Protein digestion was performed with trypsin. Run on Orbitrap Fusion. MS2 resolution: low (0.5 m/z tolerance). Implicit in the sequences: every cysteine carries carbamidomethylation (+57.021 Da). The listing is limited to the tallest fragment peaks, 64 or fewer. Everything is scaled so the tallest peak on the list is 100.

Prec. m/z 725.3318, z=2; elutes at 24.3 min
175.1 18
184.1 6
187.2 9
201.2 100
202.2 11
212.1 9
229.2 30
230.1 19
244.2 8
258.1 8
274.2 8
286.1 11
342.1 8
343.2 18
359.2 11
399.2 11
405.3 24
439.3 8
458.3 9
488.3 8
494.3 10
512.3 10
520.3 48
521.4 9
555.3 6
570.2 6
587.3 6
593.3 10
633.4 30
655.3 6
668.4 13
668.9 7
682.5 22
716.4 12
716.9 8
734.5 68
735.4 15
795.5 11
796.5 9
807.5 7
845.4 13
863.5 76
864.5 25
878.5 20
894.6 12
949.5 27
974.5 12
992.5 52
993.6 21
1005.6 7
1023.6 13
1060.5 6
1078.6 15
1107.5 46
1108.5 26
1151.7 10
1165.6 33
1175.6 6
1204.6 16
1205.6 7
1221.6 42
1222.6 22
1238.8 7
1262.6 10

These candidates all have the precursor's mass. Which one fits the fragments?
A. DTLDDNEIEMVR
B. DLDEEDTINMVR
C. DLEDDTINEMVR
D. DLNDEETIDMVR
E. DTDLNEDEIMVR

D. Compare the matched b and y ions: 4 for A, 6 for B, 5 for C, 15 for D and 4 for E.

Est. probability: 99%
Peak annotations: 175.1 = y1 | 201.2 = a2 | 212.1 = b2-NH3 | 229.2 = b2 | 274.2 = y2 | 343.2 = b3 | 405.3 = y3 | 458.3 = b4 | 520.3 = y4 | 521.4 = y4 iso1 | 570.2 = b5-NH3 | 587.3 = b5 | 633.4 = y5 | 734.5 = y6 | 735.4 = y6 iso1 | 845.4 = y7-H2O | 863.5 = y7 | 864.5 = y7 iso1 | 974.5 = y8-H2O | 992.5 = y8 | 993.6 = y8 iso1 | 1107.5 = y9 | 1108.5 = y9 iso1 | 1221.6 = y10 | 1222.6 = y10 iso1